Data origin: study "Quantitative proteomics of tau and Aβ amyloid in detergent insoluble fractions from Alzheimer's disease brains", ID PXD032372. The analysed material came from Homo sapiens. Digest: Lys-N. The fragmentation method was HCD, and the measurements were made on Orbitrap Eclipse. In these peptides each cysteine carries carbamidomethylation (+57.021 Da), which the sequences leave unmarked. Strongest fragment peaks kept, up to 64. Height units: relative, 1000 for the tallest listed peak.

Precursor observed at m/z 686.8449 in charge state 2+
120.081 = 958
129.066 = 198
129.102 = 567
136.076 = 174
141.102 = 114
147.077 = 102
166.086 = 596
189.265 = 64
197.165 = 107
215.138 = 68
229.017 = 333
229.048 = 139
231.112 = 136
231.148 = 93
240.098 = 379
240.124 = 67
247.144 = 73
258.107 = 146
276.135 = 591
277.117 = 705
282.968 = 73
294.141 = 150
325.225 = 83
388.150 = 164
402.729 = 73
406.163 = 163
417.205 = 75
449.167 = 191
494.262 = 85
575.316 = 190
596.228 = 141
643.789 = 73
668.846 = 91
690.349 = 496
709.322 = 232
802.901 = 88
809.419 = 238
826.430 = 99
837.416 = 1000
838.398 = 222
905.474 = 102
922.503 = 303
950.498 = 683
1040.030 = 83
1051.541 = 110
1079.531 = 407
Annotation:
166.09: y(1)
294.14: y(2)
575.32: b(5)
690.35: b(6)
837.42: b(7)
950.50: b(8)
1079.53: b(9)
276.14: y(2)-18
277.12: y(2)-17
406.16: y(3)-17
809.42: a(7)
922.50: a(8)
1051.54: a(9)
240.10: internal-EQ-18
258.11: internal-EQ
449.17: internal-FGED
120.08: imm(F)
First choice: KIFGEDFIEQF (confident, 99%)
Modifications: none | Chemical formula: C66H93N13O19 | Theoretical neutral mass: 1371.6711 Da | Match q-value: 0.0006 | Taxon: Homo sapiens | Precursor neutral mass: 1371.675 Da | Residues whose order the peaks leave open: K1-E5